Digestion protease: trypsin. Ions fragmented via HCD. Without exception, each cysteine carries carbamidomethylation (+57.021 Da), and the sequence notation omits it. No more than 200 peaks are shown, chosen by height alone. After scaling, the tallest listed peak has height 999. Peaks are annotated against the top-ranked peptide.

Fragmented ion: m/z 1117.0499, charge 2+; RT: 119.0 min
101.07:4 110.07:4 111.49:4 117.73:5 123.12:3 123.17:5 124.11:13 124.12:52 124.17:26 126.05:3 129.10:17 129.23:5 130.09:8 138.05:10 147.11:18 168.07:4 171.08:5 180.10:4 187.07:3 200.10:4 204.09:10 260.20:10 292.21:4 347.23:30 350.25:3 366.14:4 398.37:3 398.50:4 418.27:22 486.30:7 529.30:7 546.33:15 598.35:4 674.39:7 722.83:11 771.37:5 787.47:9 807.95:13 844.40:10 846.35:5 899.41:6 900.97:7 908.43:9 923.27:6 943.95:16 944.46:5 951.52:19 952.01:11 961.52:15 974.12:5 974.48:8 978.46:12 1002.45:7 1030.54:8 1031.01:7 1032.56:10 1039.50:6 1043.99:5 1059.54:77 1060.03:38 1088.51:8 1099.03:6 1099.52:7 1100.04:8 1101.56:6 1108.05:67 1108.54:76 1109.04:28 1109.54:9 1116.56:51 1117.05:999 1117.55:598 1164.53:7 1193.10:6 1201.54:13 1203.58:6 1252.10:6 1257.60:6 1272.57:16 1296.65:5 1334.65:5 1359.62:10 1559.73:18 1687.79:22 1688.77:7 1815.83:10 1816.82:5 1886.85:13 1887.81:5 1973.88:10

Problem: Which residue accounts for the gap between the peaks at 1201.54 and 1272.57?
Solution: For a gap of 71.03, the match is alanine (A), with residue mass 71.04.

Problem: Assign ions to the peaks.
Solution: 101.07 is imm(Q); 129.10 is y1-H2O; 130.09 is y1-NH3; 147.11 is y1; 187.07 is int GE; 200.10 is int QA; 260.20 is y2; 347.23 is y3; 418.27 is y4; 529.30 is y5-NH3; 546.33 is y5; 674.39 is y6; 771.37 is b15-H2O 2+; 787.47 is y7; 807.95 is y15 2+; 844.40 is b16 2+; 846.35 is b8; 899.41 is b17-H2O 2+; 900.97 is y17 2+; 908.43 is b17 2+; 943.95 is b18 2+; 951.52 is y18 2+; 961.52 is y9; 978.46 is b19-H2O 2+; 1002.45 is b9; 1032.56 is y10; 1043.99 is b20 2+; 1059.54 is y20 2+; 1060.03 is y20 2+ M+1; 1108.05 is prec-H2O 2+; 1108.54 is prec-H2O 2+ M+1; 1109.04 is prec-H2O 2+ M+2; 1117.05 is prec 2+; 1117.55 is prec 2+ M+1; 1201.54 is b11; 1272.57 is b12; 1359.62 is b13; 1559.73 is b15; 1687.79 is b16; 1815.83 is b17; 1816.82 is b17 M+1; 1886.85 is b18; 1973.88 is b19

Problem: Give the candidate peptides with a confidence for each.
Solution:
1) DSETGENIRQAASSLQQASLK	99%

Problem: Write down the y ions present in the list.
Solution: y1, y2, y3, y4, y5, y6, y7, y9, y10, y15, y17, y18 and y20.

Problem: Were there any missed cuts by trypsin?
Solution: 1 (after R9).

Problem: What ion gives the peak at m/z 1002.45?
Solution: The annotation at m/z 1002.45 is b9, which stands for the first 9 residues (DSETGENIR), charge 1+.